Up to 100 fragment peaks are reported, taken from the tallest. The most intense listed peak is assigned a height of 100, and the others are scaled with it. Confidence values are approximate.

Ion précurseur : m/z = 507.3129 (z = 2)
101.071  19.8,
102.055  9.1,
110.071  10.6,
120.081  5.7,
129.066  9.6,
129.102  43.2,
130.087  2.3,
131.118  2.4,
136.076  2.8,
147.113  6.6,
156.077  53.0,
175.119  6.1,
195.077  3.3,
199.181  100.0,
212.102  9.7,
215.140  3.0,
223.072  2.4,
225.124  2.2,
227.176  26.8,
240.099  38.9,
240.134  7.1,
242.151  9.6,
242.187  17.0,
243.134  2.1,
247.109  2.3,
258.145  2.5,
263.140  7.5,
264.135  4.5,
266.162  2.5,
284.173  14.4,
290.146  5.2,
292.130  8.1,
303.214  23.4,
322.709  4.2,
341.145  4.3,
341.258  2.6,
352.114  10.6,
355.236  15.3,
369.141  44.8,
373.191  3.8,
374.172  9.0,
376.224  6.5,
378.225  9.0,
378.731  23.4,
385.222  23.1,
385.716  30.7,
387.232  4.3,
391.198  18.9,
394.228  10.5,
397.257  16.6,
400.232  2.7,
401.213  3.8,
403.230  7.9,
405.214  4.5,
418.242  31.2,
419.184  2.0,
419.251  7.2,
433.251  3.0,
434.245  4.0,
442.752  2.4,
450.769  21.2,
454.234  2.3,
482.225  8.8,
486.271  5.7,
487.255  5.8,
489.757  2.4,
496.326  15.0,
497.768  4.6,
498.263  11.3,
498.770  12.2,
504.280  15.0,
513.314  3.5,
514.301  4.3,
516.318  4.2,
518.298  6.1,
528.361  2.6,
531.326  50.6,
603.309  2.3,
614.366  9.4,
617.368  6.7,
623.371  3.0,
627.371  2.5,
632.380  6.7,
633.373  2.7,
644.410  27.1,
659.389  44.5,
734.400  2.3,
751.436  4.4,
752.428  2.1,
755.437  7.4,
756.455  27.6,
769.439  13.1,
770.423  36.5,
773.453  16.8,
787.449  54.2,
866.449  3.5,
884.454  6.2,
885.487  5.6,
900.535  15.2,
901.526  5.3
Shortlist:
1) IIQYVLKH	0.99
Modified residues: none; Theoretical neutral mass: 1012.6070 Da; Precursor error: +4.2 ppm; Cleavages seen: 7 of 7; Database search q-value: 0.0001; Protein match: Protein-export membrane protein SecD (secD, Q6LX30); Species: Methanococcus maripaludis
Identified fragments:
101.071	immonium Q
110.071	immonium H
136.076	immonium Y
156.077	y1
199.181	a2
227.176	b2
266.162	y2-H2O
284.173	y2
341.258	int. VLK
355.236	b3
376.224	int. YVL
385.716	y6-NH3++
391.198	int. QYV
394.228	y6++
397.257	y3
405.214	int. IQY
450.769	y7++
496.326	y4
504.280	int. IQYV
518.298	b4
617.368	b5
659.389	y5
770.423	y6-NH3
787.449	y6
900.535	y7

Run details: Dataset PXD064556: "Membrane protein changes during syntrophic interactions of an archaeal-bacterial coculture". The study covers Nitratidesulfovibrio vulgaris str. Hildenborough and Methanococcus maripaludis S2. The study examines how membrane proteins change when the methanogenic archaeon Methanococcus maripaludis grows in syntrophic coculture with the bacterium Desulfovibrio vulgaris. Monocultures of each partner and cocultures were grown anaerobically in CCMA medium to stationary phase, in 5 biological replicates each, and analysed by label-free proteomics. Sample details: treatment: monoculture; material: whole cells; medium: CCMA medium, anaerobic, 37 °C; time: stationary phase. Protein digestion was performed with trypsin. Precursors were fragmented using HCD; instrument: Orbitrap Exploris 480.